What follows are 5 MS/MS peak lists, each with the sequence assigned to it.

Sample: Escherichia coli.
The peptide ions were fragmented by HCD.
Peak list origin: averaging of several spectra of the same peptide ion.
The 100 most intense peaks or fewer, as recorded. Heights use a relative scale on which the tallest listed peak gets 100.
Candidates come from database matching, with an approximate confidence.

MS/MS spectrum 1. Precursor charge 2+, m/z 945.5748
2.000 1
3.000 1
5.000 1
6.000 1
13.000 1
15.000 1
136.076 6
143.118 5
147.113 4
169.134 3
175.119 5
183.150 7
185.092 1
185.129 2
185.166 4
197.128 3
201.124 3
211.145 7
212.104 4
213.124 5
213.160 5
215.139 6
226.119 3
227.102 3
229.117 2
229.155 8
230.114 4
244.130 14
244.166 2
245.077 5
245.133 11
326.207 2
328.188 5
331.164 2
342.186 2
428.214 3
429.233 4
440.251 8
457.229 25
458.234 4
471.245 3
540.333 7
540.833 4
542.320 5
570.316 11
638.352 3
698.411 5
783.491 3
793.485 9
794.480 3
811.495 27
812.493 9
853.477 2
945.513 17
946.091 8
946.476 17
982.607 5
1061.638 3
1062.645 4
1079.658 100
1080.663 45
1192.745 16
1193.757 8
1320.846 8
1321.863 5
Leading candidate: VIDEIKLPPGTIIGAVVR
P(correct): 99%
Assigned peaks: 175.119 y1, 183.150 int. LP-CO, 185.166 a2, 197.128 int. TI-H2O, 201.124 int. ID-CO, 211.145 int. LP, 213.160 b2, 215.139 int. TI, 229.117 int. ID, 245.077 int. DE, 328.188 b3, 429.233 a4, 457.229 b4, 458.234 b4 isotope, 471.245 int. IDEI, 540.333 y11²⁺, 540.833 y11²⁺ isotope, 542.320 a5, 570.316 b5, 698.411 b6, 783.491 a7, 793.485 b7-H2O, 794.480 b7-H2O isotope, 811.495 b7, 812.493 b7 isotope, 982.607 y10, 1079.658 y11, 1080.663 y11 isotope, 1192.745 y12, 1193.757 y12 isotope, 1320.846 y13, 1321.863 y13 isotope

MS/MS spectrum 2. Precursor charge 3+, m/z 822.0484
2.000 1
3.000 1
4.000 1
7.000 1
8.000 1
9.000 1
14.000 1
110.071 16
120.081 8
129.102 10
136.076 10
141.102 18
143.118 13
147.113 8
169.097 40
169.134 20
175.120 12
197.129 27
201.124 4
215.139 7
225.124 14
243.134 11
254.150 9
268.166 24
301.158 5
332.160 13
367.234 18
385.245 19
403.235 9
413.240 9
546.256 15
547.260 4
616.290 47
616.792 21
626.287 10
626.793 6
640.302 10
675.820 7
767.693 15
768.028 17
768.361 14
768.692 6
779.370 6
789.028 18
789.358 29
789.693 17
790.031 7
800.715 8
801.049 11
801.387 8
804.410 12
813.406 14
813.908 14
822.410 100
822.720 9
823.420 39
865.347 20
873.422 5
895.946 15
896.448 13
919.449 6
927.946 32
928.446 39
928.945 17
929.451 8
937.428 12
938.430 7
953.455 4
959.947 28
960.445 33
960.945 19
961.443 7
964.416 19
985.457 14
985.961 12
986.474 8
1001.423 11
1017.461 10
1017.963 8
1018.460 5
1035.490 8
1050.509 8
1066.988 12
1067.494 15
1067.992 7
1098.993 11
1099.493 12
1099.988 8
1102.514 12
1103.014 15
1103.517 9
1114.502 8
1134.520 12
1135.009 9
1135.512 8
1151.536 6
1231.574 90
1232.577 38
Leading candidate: VPAYDPEAVAEHAIGM[Oxidation]M[Oxidation]M[Oxidation]TLNR
P(correct): 90%
Assigned peaks: 110.071 imm(H), 136.076 imm(Y), 169.134 a2, 175.120 y1, 197.129 b2, 268.166 b3, 332.160 int. PAY, 546.256 b5, 547.260 b5 isotope, 640.302 b12²⁺, 675.820 b13²⁺, 789.028 y21³⁺, 789.358 y21³⁺ isotope, 789.693 y21³⁺ 2nd isotope, 790.031 y21³⁺ 3rd isotope, 800.715 prec-CH4SO³⁺, 801.049 prec-CH4SO³⁺ isotope, 801.387 prec-CH4SO³⁺ 2nd isotope, 927.946 y17-CH4SO²⁺, 928.446 y17-CH4SO²⁺ isotope, 928.945 y17-CH4SO²⁺ 2nd isotope, 929.451 y17-CH4SO²⁺ 3rd isotope, 937.428 y8-CH4SO, 938.430 y8-CH4SO isotope, 959.947 y17²⁺, 960.445 y17²⁺ isotope, 960.945 y17²⁺ 2nd isotope, 961.443 y17²⁺ 3rd isotope, 985.457 y18-CH4SO²⁺, 985.961 y18-CH4SO²⁺ isotope, 986.474 y18-CH4SO²⁺ 2nd isotope, 1001.423 y8, 1017.461 y18²⁺, 1017.963 y18²⁺ isotope, 1018.460 y18²⁺ 2nd isotope, 1050.509 y9-CH4SO, 1066.988 y19-CH4SO²⁺, 1067.494 y19-CH4SO²⁺ isotope, 1067.992 y19-CH4SO²⁺ 2nd isotope, 1098.993 y19²⁺, 1099.493 y19²⁺ isotope, 1099.988 y19²⁺ 2nd isotope, 1102.514 y20-CH4SO²⁺, 1103.014 y20-CH4SO²⁺ isotope, 1103.517 y20-CH4SO²⁺ 2nd isotope, 1114.502 y9, 1134.520 y20²⁺, 1135.009 y20²⁺ isotope, 1135.512 y20²⁺ 2nd isotope, 1232.577 prec²⁺

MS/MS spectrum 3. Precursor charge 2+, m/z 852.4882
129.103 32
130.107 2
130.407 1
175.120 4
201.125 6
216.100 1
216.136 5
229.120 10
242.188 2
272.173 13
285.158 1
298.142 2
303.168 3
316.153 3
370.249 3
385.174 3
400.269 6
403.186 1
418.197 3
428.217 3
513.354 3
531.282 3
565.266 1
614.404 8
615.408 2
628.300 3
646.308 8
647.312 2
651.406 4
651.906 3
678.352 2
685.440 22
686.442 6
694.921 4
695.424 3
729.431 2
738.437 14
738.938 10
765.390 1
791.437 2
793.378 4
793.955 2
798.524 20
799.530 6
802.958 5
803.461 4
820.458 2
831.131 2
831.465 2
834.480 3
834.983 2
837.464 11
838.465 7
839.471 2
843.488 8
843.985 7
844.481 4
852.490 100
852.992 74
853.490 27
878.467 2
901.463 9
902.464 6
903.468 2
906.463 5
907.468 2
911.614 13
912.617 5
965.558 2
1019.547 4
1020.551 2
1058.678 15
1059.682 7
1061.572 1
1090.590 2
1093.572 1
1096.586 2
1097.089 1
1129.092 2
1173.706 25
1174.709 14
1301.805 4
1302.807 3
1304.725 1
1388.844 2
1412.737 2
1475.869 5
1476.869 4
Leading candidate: VESSKDFLIATLKPR
P(correct): 99%
Assigned peaks: 175.120 y1, 201.125 a2, 216.136 int. SK, 229.120 b2, 242.188 int. LK, 272.173 y2, 285.158 int. SSK-H2O, 298.142 b3-H2O, 303.168 int. SSK, 316.153 b3, 385.174 b4-H2O, 400.269 y3, 403.186 b4, 418.197 int. SSKD, 513.354 y4, 531.282 b5, 614.404 y5, 615.408 y5 isotope, 628.300 b6-H2O, 646.308 b6, 647.312 b6 isotope, 651.406 y11²⁺, 651.906 y11²⁺ isotope, 685.440 y6, 686.442 y6 isotope, 694.921 y12²⁺, 695.424 y12²⁺ isotope, 729.431 y13-H2O²⁺, 738.437 y13²⁺, 738.938 y13²⁺ isotope, 765.390 a7, 793.378 b7, 793.955 y14-H2O²⁺, 798.524 y7, 799.530 y7 isotope, 802.958 y14²⁺, 803.461 y14²⁺ isotope, 843.488 prec-H2O²⁺, 843.985 prec-H2O²⁺ isotope, 844.481 prec-H2O²⁺ 2nd isotope, 852.490 prec²⁺, 852.992 prec²⁺ isotope, 853.490 prec²⁺ 2nd isotope, 878.467 a8, 906.463 b8, 907.468 b8 isotope, 911.614 y8, 912.617 y8 isotope, 1019.547 b9, 1020.551 b9 isotope, 1058.678 y9, 1059.682 y9 isotope, 1090.590 b10, 1173.706 y10, 1174.709 y10 isotope, 1301.805 y11, 1302.807 y11 isotope, 1304.725 b12, 1388.844 y12, 1475.869 y13, 1476.869 y13 isotope

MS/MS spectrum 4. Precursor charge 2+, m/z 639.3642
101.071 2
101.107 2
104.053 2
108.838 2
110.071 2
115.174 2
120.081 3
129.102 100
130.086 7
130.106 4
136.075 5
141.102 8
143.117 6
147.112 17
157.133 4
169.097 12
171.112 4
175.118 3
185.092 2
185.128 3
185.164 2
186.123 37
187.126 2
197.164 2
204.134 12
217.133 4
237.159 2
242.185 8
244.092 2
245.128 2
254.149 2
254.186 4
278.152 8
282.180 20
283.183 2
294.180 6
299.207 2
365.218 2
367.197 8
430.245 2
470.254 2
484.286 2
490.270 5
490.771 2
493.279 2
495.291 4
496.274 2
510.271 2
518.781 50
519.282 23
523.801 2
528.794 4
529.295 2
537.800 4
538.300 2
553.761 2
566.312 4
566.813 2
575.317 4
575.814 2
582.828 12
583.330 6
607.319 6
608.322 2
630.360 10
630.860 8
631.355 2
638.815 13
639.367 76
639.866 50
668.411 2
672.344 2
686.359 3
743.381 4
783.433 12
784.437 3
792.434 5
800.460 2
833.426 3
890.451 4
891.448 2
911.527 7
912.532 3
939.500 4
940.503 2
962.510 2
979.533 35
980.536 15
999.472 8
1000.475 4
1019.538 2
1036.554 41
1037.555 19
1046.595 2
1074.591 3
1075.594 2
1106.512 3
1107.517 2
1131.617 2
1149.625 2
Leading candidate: VIRDLADKYGK
P(correct): 99%
Assigned peaks: 101.107 imm(K), 129.102 y1-H2O, 130.086 y1-NH3, 130.106 y1-H2O isotope, 136.075 imm(Y), 147.112 y1, 185.164 a2, 186.123 y2-H2O, 187.126 y2-H2O isotope, 204.134 y2, 367.197 y3, 484.286 b4, 495.291 y4, 528.794 b9-H2O²⁺, 529.295 b9-H2O²⁺ isotope, 537.800 b9²⁺, 538.300 b9²⁺ isotope, 566.312 b10²⁺, 566.813 b10²⁺ isotope, 630.360 prec-H2O²⁺, 630.860 prec-H2O²⁺ isotope, 631.355 prec-H2O²⁺ 2nd isotope, 639.367 prec²⁺, 639.866 prec²⁺ isotope, 668.411 b6, 783.433 b7, 784.437 b7 isotope, 911.527 b8, 912.532 b8 isotope, 1046.595 a9, 1074.591 b9, 1075.594 b9 isotope, 1131.617 b10

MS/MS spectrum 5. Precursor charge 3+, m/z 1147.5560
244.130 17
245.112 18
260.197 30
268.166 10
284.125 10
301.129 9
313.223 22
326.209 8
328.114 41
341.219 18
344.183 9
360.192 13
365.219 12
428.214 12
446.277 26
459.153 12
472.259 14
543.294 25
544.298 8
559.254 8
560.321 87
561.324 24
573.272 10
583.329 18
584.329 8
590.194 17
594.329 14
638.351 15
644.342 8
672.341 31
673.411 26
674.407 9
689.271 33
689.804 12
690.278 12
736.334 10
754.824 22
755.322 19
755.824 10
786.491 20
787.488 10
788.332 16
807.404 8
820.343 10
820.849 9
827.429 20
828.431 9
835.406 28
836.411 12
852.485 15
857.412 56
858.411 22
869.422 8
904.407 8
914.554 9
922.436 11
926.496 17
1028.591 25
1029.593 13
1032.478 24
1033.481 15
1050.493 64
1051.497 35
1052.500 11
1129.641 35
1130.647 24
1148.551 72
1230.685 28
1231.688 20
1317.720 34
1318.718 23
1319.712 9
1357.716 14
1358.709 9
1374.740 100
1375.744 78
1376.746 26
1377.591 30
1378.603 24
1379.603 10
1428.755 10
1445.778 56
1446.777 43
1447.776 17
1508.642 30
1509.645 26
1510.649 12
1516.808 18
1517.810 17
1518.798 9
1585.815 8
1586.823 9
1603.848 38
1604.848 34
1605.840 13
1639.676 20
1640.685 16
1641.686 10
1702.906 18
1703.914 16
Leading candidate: VAGIMAEYSQPDDMMVVSAAGSTTNQLINWLK
P(correct): 99%
Assigned peaks: 260.197 y2, 301.129 int. NW, 313.223 a4, 328.114 int. PDD, 341.219 b4, 446.277 y3, 459.153 int. PDDM, 472.259 b5, 543.294 b6, 544.298 b6 isotope, 560.321 y4, 561.324 y4 isotope, 590.194 int. PDDMM, 644.342 a7, 672.341 b7, 673.411 y5, 674.407 y5 isotope, 689.271 int. PDDMMV, 690.278 int. PDDMMV isotope, 786.491 y6, 787.488 y6 isotope, 807.404 a8, 835.406 b8, 836.411 b8 isotope, 914.554 y7, 922.436 b9, 1028.591 y8, 1029.593 y8 isotope, 1032.478 b10-H2O, 1033.481 b10-H2O isotope, 1050.493 b10, 1051.497 b10 isotope, 1052.500 b10 2nd isotope, 1129.641 y9, 1130.647 y9 isotope, 1230.685 y10, 1231.688 y10 isotope, 1317.720 y11, 1318.718 y11 isotope, 1319.712 y11 2nd isotope, 1357.716 y12-NH3, 1358.709 y12-NH3 isotope, 1374.740 y12, 1375.744 y12 isotope, 1376.746 y12 2nd isotope, 1377.591 b13, 1378.603 b13 isotope, 1379.603 b13 2nd isotope, 1428.755 y13-NH3, 1445.778 y13, 1446.777 y13 isotope, 1447.776 y13 2nd isotope, 1508.642 b14, 1509.645 b14 isotope, 1510.649 b14 2nd isotope, 1516.808 y14, 1517.810 y14 isotope, 1518.798 y14 2nd isotope, 1586.823 y15-NH3, 1603.848 y15, 1604.848 y15 isotope, 1605.840 y15 2nd isotope, 1639.676 b15, 1640.685 b15 isotope, 1641.686 b15 2nd isotope, 1702.906 y16, 1703.914 y16 isotope